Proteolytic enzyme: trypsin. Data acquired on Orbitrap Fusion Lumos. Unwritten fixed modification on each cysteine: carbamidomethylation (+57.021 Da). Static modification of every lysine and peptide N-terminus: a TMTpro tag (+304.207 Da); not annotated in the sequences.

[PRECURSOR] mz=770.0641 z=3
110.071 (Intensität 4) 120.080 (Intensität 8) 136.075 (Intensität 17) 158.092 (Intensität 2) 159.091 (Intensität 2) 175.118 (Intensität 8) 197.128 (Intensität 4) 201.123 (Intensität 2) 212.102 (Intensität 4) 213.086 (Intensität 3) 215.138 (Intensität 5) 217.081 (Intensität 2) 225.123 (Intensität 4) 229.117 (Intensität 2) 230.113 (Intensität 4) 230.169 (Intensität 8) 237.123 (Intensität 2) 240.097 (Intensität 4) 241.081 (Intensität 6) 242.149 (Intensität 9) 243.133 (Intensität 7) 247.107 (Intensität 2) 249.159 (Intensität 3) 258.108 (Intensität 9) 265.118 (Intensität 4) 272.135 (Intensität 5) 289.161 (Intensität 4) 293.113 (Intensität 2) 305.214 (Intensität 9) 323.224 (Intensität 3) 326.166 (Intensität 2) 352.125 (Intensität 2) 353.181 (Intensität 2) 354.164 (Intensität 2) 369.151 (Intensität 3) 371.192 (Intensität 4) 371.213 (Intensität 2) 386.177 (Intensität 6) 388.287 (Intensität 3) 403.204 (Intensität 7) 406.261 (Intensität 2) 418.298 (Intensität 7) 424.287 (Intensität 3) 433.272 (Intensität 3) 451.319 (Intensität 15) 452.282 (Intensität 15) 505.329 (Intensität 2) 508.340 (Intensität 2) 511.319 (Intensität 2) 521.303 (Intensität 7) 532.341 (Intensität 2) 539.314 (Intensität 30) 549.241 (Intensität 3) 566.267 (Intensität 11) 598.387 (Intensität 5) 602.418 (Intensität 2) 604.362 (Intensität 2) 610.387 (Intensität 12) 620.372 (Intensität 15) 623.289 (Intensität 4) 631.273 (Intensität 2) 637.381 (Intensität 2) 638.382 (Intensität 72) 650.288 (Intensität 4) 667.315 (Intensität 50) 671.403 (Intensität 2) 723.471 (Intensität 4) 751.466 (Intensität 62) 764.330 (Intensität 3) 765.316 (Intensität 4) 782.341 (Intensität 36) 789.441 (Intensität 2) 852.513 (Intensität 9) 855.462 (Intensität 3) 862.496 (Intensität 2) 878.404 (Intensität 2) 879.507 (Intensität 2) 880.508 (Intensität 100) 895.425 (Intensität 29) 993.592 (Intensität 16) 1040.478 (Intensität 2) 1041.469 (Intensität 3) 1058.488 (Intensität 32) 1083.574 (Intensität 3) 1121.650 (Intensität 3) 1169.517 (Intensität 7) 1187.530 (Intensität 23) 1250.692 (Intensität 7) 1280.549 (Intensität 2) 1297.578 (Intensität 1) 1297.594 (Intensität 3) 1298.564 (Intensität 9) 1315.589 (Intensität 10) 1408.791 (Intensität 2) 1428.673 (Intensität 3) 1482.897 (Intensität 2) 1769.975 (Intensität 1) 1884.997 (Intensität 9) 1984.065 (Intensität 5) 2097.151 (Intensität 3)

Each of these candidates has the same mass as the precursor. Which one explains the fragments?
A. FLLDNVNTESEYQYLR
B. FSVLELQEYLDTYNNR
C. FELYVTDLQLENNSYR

Option B. b and y ions with a match: 2 for A, 19 for B and 4 for C.

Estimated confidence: 99%
Peaks accounted for:
- immonium F, 120.080
- immonium Y, 136.075
- y1-NH3, 158.092
- y1, 175.118
- internal LD-CO, 201.123
- internal LE-CO, 215.138
- internal DT, 217.081
- internal LE-H2O, 225.123
- internal LD, 229.117
- internal QE-CO, 230.113
- internal TY-CO, 237.123
- internal QE-H2O, 240.097
- internal LQ, 242.149
- internal LE, 243.133
- internal TY-H2O, 247.107
- internal QE, 258.108
- internal TY, 265.118
- y2-NH3, 272.135
- y2, 289.161
- internal EY, 293.113
- intact tag, 305.214
- internal ELQ-H2O, 353.181
- internal ELQ, 371.192
- y3-NH3, 386.177
- y3, 403.204
- a1, 424.287
- b1, 452.282
- a2, 511.319
- b2-H2O, 521.303
- b2, 539.314
- y4-NH3, 549.241
- y4, 566.267
- a3, 610.387
- b3-H2O, 620.372
- b3, 638.382
- y5-NH3, 650.288
- y5, 667.315
- a4, 723.471
- b4, 751.466
- y6-H2O, 764.330
- y6-NH3, 765.316
- y6, 782.341
- a5, 852.513
- b5-H2O, 862.496
- y7-NH3, 878.404
- b5, 880.508
- y7, 895.425
- b6, 993.592
- y8-H2O, 1040.478
- y8-NH3, 1041.469
- y8, 1058.488
- b7, 1121.650
- y9-H2O, 1169.517
- y9, 1187.530
- b8, 1250.692
- y10-H2O, 1297.578
- y10-NH3, 1298.564
- y10, 1315.589
- y11, 1428.673